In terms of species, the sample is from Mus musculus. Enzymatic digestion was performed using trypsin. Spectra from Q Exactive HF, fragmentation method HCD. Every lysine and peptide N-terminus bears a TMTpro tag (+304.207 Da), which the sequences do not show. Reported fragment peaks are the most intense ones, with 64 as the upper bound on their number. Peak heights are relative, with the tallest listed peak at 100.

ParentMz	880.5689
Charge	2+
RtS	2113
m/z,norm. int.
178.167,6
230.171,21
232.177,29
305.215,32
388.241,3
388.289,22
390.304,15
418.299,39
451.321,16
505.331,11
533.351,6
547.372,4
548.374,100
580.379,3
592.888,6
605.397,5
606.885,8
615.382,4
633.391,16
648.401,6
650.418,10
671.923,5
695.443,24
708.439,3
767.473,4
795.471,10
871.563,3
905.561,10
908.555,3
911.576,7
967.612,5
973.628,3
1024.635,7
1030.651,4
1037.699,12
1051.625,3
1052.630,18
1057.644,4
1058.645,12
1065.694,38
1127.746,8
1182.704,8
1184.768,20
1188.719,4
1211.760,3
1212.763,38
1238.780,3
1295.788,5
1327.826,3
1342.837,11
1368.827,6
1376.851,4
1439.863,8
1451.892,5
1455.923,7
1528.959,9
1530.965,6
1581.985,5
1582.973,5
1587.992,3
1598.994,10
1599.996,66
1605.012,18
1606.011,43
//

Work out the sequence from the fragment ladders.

Neutral mass 1759.123 Da (precursor m/z 880.5689, 2+).

Reading from the C-terminal end, the y series starts at water plus a proton (19.018):
y1 451.321: +432.303 = K(+304.21)
y2 548.374: +97.053 = P
y3 695.443: +147.069 = F
y4 1127.746: +432.303 = K(+304.21)
y6 1342.837: +215.091 = perhaps N + T, or Q + S (order unknown)
The last y ion falls 417.29 short of MH+, which corresponds to L/I with the terminal +304.21

We read the b series from the N-terminus, starting from a proton (1.007):
b1 418.299: +417.292 = L/I with the terminal +304.21
b2 505.331: +87.032 = S
b3 633.391: +128.060 = Q
b4 1065.694: +432.303 = K(+304.21)
b5 1212.763: +147.069 = F
Remaining mass between the last b ion and MH+ - H2O: 529.36 = perhaps K(+304.21) + P (order unknown)

Assigned peptide LSQKFPK, theoretical mass 1759.118 Da. The ladders do not distinguish L from I.

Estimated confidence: 0.99
Peak labels:
451.321  y1 +K
548.374  y2 +P
695.443  y3 +F
1127.746  y4 +K
1342.837  y6 +SQ
671.923  y6^2
418.299  b1 +L
505.331  b2 +S
633.391  b3 +Q
1065.694  b4 +K
533.351  b4^2
1212.763  b5 +F
606.885  b5^2
1238.780  y5-17
615.382  b3-18
390.304  a1
605.397  a3
1037.699  a4
1184.768  a5
871.563  parent-18^2
580.379  internal-KF
648.401  internal-SQK
708.439  internal-QKF
795.471  internal-SQKF
305.215  cleaved tag